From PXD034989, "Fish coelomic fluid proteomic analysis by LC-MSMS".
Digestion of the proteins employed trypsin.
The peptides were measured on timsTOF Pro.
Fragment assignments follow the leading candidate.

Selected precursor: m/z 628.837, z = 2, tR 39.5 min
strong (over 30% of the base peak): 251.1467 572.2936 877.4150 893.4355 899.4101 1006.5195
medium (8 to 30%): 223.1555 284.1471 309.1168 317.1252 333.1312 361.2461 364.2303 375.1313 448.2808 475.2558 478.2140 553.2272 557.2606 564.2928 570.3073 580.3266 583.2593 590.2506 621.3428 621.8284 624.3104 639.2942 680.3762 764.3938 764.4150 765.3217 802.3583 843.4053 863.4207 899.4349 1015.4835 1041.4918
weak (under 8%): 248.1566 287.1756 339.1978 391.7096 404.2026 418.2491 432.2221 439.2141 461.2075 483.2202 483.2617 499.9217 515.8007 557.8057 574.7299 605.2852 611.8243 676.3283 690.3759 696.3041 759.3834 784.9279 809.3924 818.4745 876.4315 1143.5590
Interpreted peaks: y2+ at 248.1566, y3+ at 361.2461, y4+ at 448.2808, y7+ at 764.3938, y8+ at 893.4355, y9+ at 1006.5195, y10++ at 572.2936, b2+ at 251.1467, b3+ at 364.2303, b5+ at 624.3104, b7+ at 809.3924, a2+ at 223.1555, int. MNA at 317.1252, int. EMN at 375.1313
Call: IHIEMNASLTK (0.99)
Theoretical neutral mass: 1255.6595 Da
Backbone bonds with an ion: 8 of 10
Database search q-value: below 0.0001
Neutral mass: 1255.659 Da
Order not shown by the fragments: N6-A7, T10-K11
Likely also present: TLAAPYAEEYK, charge 2, m/z 628.31; its peaks: y3+ at 439.2141, y5+ at 639.2942, y6+ at 802.3583, y7+ at 899.4101